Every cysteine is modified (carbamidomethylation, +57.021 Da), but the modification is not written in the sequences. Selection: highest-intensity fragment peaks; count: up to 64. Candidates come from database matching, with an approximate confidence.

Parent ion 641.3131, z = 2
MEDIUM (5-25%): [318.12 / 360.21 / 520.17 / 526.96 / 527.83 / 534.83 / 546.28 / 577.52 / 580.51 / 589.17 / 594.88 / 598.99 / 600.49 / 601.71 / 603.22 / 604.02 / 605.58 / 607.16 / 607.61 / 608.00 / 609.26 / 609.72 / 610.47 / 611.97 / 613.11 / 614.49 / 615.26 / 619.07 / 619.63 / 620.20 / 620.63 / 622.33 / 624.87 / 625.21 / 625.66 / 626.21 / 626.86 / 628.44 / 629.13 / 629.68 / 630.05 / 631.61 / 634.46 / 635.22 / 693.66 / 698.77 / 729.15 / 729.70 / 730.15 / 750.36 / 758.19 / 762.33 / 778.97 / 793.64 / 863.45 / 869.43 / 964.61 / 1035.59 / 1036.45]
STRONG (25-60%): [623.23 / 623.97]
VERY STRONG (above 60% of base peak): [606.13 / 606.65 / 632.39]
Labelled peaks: 520.17 -> y4 | 750.36 -> y6 | 863.45 -> y7 | 964.61 -> y8 | 1035.59 -> y9 | 318.12 -> b3 | 762.33 -> b7 | 632.39 -> precursor-H2O^2+ | 1036.45 -> y9 iso1
Likeliest peptide: M(+15.99)VATLDDPFTR
Posterior probability: 0.99
PTMs: oxidation on M1; Calculated mass: 1280.6071 Da; Mass error: +3.6 ppm; Matched intensity: 22%; Bonds covered: 5 of 10; Precursor neutral mass: 1280.612 Da; Order not shown by the fragments: M1-V2, P8-R11

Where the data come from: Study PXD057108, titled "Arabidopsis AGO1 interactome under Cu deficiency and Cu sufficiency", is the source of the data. The sample was prepared from Arabidopsis thaliana. Enzymatic digestion was performed using trypsin. These are CID spectra acquired on Orbitrap Fusion. Fragment m/z values are accurate only to about 0.5.